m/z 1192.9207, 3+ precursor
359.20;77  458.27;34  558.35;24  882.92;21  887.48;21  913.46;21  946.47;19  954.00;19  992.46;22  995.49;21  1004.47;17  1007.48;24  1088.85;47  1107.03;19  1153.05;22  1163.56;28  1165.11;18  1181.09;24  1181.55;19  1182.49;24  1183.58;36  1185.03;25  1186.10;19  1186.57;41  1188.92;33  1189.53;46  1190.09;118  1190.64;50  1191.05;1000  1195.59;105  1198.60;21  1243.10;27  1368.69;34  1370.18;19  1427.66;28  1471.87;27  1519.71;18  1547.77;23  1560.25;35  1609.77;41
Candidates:
- VEAALGSSNYVDNIM[Oxidation]VHADPINSYC[Carbamidomethyl]VALVVPSR | 60%
- something else | 40%
Peaks accounted for: {"y3 +PSR": 359.20, "y4 +V": 458.27, "y21++": 1186.10, "b10": 992.46, "b21++": 1107.03, "b29++": 1560.25, "b30++ +V": 1609.77, "b12-NH3": 1189.53}

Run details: The sample under study is from Arabidopsis thaliana. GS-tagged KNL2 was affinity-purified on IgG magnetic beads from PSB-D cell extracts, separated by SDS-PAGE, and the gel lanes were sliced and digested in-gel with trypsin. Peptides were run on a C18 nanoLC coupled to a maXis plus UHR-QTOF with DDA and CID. Experimental condition: extract: IgG bead affinity purification, in-gel tryptic digest. Protein digestion was performed with trypsin. MS used: maXis.